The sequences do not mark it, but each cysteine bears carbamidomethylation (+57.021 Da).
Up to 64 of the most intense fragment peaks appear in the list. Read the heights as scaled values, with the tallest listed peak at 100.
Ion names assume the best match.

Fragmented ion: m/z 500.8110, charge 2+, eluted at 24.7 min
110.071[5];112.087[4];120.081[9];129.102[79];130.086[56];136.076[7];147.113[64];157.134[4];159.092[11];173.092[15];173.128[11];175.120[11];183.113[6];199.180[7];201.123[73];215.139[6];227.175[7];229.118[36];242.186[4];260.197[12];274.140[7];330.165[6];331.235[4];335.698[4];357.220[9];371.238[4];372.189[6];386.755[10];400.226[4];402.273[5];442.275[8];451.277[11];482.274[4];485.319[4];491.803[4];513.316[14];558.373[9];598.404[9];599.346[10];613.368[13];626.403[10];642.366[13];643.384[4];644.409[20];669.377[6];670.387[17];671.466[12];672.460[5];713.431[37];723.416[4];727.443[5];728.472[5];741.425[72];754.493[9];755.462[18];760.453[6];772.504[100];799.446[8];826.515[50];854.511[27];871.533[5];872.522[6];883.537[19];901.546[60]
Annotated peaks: 147.113: y1 +K, 260.197: y2 +I, 331.235: y3 +A, 402.273: y4 +A, 558.373: y5 +R, 772.504: y7 +TL, 386.755: y7^2+, 901.546: y8 +E, 451.277: y8^2+, 229.118: b2 +VE, 330.165: b3 +T, 599.346: b5 +LR, 670.387: b6 +A, 335.698: b6^2+, 741.425: b7 +A, 854.511: b8 +I, 129.102: y1-18, 130.086: y1-17, 242.186: y2-18, 754.493: y7-18, 883.537: y8-18, 442.275: y8-18^2+, 723.416: b7-18, 201.123: a2, 713.431: a7, 826.515: a8, 491.803: p-18^2+, 215.139: int(TL), 371.238: int(TLR), 112.087: imm(R-17)
Leading candidate: VETLRAAIK
Chance of being right: 99%
Not ruled out: none in contention
Chemical formula: C44H81N13O13 | Calculated mass: 999.6077 Da | Error: -0.2 ppm | Matched intensity: 74% | Order not fixed by the main ion series: none

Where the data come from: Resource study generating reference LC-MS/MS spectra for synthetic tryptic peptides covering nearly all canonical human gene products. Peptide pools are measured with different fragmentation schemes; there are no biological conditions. Conditions of this sample: run type: standard. Fragmentation mode: HCD. These are synthetic peptides, not a digest.